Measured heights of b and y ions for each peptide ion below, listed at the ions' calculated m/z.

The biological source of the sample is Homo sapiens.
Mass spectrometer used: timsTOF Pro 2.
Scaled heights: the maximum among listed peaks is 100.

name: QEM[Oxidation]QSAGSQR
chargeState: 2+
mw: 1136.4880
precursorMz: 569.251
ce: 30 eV
MZ: [390.210, 405.144, 447.231, 518.268, 605.300, 733.359, 880.394]
h: [100.00, 21.42, 41.85, 73.49, 56.10, 23.47, 11.22]
ann: ["y3", "b3", "y4", "y5", "y6", "y7", "y8"]

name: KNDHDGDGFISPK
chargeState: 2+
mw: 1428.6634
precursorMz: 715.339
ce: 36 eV
MZ: [244.166, 331.198, 358.172, 610.258, 648.372, 763.398, 782.306, 820.420, 935.447, 986.396, 1099.480, 1186.512, 1187.533]
h: [60.01, 100.00, 18.57, 61.43, 30.00, 39.99, 17.14, 54.30, 34.28, 35.72, 65.72, 30.00, 68.55]
ann: ["y2", "y3", "b3", "b5", "y6", "y7", "b7", "y8", "y9", "b9", "b10", "b11", "y11"]

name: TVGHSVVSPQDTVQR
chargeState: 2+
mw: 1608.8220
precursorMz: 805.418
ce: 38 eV
MZ: [395.204, 402.246, 482.236, 503.294, 581.304, 680.373, 746.379, 767.405, 843.432, 930.464, 1029.532, 1215.633]
h: [47.46, 16.94, 67.77, 100.00, 61.04, 76.27, 79.64, 52.54, 44.07, 71.19, 16.94, 40.67]
ann: ["b4", "y3", "b5", "y4", "b6", "b7", "y6", "b8", "y7", "y8", "y9", "y11"]

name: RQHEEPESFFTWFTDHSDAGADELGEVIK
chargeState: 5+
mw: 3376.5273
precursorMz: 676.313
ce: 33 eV
MZ: [260.197, 276.138, 340.659, 359.265, 389.186, 394.232, 422.226, 453.707, 488.308, 497.223, 545.329, 551.268, 570.757, 644.291, 652.322, 658.413, 680.311, 694.815, 720.852, 778.365, 787.456, 787.855, 828.889, 861.389, 902.423, 902.483, 906.406, 969.426, 993.438, 995.463, 1030.542, 1101.579, 1140.507, 1174.504, 1203.015, 1287.575, 1296.047, 1303.638]
h: [4.39, 5.12, 10.42, 10.97, 12.07, 4.75, 5.30, 22.85, 12.61, 67.09, 100.00, 8.96, 17.19, 17.92, 5.48, 23.58, 46.80, 14.62, 9.14, 6.40, 15.72, 10.60, 17.19, 4.21, 6.58, 1.83, 9.51, 1.83, 8.41, 7.50, 4.02, 4.02, 1.83, 1.83, 7.86, 2.19, 4.02, 2.01]
ann: ["y2", "b4 2+", "b5 2+", "y3", "b6 2+", "y7 2+", "b3", "b7 2+", "y4", "b8 2+", "y5", "b4", "b9 2+", "b10 2+", "y13 2+", "y6", "b5", "b11 2+", "y14 2+", "y15 2+", "y7", "b12 2+", "y16 2+", "b13 2+", "y17 2+", "y8", "b7", "b15 2+", "b8", "y18 2+", "y10", "y11", "b9", "b19 2+", "b20 2+", "b10", "b22 2+", "y13"]

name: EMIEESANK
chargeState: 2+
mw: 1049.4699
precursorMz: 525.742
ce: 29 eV
MZ: [261.090, 261.156, 332.193, 374.174, 419.225, 503.217, 548.267, 677.310, 790.329, 790.394, 921.435]
h: [36.40, 17.98, 32.45, 14.92, 26.32, 4.39, 54.83, 100.00, 25.44, 55.71, 15.78]
ann: ["b2", "y2", "y3", "b3", "y4", "b4", "y5", "y6", "b7", "y7", "y8"]

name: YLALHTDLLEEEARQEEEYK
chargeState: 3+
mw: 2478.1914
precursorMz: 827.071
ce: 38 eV
MZ: [277.155, 310.176, 348.192, 439.219, 461.276, 526.754, 568.261, 591.275, 598.335, 655.797, 699.382, 714.356, 720.318, 814.409, 825.362, 827.925, 833.402, 890.915, 941.439, 956.476, 1009.969, 1020.997, 1052.501, 1066.511, 1085.519, 1102.029, 1167.050, 1181.543]
h: [67.38, 36.96, 100.00, 56.54, 31.52, 59.77, 46.73, 80.42, 76.07, 69.58, 46.73, 30.44, 46.73, 21.74, 28.27, 85.89, 27.17, 38.04, 90.23, 23.91, 22.83, 11.96, 27.17, 23.91, 25.00, 10.87, 66.31, 28.27]
ann: ["b2", "y2", "b3", "y3", "b4", "y8 2+", "y4", "y9 2+", "b5", "y10 2+", "b6", "b12 2+", "y11 2+", "b7", "y6", "b14 2+", "y13 2+", "y14 2+", "y15 2+", "b16 2+", "y16 2+", "b17 2+", "y8", "y17 2+", "b18 2+", "y18 2+", "b19 2+", "y9"]

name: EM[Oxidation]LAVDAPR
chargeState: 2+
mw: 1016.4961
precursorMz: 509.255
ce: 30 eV
MZ: [277.085, 343.209, 390.169, 458.236, 461.206, 557.304, 628.341, 741.425]
h: [100.00, 76.17, 39.67, 33.33, 46.02, 34.91, 71.44, 17.46]
ann: ["b2", "y3", "b3", "y4", "b4", "y5", "y6", "y7"]

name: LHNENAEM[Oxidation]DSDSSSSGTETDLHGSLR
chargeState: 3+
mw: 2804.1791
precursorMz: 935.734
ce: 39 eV
MZ: [251.150, 285.161, 341.703, 365.193, 375.235, 399.217, 432.257, 478.201, 564.786, 569.315, 593.297, 680.329, 682.399, 767.361, 797.426, 808.358, 868.390, 898.474, 955.394, 1027.517, 1063.943, 1185.586, 1187.472, 1272.618, 1278.025]
h: [35.72, 100.00, 79.98, 31.42, 15.71, 81.45, 57.13, 64.31, 84.28, 58.59, 82.86, 51.42, 42.85, 58.59, 48.56, 37.13, 35.72, 50.00, 47.14, 45.70, 38.57, 15.71, 70.02, 44.29, 15.71]
ann: ["b2", "y5 2+", "y6 2+", "b3", "y3", "y7 2+", "y4", "b8 2+", "y10 2+", "y5", "y11 2+", "y13 2+", "y6", "y15 2+", "y7", "b7", "y17 2+", "y8", "b8", "y9", "y20 2+", "y11", "b22 2+", "y12", "y24 2+"]